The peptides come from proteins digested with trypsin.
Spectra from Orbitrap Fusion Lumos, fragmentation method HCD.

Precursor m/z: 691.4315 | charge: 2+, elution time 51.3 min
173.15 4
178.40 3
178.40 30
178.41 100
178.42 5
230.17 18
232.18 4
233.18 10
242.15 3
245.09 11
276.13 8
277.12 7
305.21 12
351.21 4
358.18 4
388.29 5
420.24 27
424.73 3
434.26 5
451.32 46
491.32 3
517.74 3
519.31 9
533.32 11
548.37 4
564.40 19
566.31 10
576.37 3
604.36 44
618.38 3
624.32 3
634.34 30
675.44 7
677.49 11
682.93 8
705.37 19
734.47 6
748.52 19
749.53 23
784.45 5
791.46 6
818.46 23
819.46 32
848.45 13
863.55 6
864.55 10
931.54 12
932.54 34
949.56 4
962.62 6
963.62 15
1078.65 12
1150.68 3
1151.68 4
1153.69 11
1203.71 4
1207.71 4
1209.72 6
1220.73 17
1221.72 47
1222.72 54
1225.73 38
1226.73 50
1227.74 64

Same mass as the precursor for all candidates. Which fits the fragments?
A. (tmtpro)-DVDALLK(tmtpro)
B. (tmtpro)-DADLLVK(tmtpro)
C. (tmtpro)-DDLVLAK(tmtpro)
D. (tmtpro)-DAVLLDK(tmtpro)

A

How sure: 99%
Interpreted peaks: 451.32 y1, 634.34 b3, 420.24 b1, 818.46 b5, 564.40 y2, 748.52 y4, 705.37 b4, 305.21 intact tag, 931.54 b6, 677.49 y3, 519.31 b2, 962.62 y6, 863.55 y5, 491.32 a2